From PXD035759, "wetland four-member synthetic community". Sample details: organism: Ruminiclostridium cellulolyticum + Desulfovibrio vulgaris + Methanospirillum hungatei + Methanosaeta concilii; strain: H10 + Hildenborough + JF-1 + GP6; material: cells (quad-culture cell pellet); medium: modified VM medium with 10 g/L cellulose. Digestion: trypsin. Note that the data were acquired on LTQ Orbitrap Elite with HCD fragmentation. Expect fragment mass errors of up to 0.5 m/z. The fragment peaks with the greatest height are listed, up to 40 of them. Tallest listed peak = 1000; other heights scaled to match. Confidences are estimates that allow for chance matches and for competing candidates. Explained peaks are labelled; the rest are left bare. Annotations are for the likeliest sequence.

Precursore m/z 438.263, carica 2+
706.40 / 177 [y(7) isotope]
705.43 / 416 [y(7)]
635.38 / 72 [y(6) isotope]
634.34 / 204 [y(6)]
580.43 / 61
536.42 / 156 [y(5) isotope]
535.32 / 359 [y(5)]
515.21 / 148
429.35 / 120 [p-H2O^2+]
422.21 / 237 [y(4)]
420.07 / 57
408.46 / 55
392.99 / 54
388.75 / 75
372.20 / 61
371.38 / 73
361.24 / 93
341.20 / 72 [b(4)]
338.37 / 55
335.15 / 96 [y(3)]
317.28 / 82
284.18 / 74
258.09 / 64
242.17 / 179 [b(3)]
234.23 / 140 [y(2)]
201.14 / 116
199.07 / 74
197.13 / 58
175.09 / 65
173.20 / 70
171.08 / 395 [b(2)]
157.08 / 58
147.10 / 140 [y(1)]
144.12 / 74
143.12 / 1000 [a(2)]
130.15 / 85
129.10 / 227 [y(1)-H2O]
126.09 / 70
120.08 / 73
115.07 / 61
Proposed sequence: GIAVISTSK (prob. 99%)
Modified residues: none | Elemental formula: C38H70N10O13 | Monoisotopic mass: 874.5124 Da | Intensity explained: 69% | Bond coverage: 7 of 8 | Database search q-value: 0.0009 | Protein: Small ribosomal subunit protein uS8 (rpsH, B8I7Z3) | Cleavage: one end was not made by the enzyme | Order not shown by the fragments: G1-I2